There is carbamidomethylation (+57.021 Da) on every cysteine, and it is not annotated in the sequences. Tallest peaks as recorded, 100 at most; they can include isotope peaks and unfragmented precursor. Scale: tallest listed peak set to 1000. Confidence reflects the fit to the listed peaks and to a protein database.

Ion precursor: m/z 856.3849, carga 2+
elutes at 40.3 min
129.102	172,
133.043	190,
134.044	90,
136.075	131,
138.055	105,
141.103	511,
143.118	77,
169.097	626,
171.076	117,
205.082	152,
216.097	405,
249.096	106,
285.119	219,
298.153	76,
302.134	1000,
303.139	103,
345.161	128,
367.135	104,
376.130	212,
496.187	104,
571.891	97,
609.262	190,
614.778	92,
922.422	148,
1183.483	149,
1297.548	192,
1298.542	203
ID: SQCLAEIEHDNIPAD
Conf.: 99%
Mods: only the fixed ones | Elemental formula: C70H110N20O28S | Theoretical neutral mass: 1710.7519 Da | Error: +1.9 ppm | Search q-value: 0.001 | From protein: Albumin (Alb, P02770) | Cleavage: one end was not made by the enzyme | Residues the ladder does not order: S1-Q2, L4-D10
Identified fragments:
y_1 +D 134.044
y_2 +A 205.082
y_3 +P 302.134
b_2 +SQ 216.097
b_3 +C 376.130
b_10 1183.483
b_11 +N 1297.548
int CLA 345.161
int HDN 367.135
imm(C(cam)) 133.043
y_3 M+1 303.139
b_11 M+1 1298.542

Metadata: The sample was prepared from Rattus rattus. Conditions of this sample: material: limb bone; extract: acid-insoluble guanidine hydrochloride extract. Protease: trypsin. Recorded on Q Exactive HF.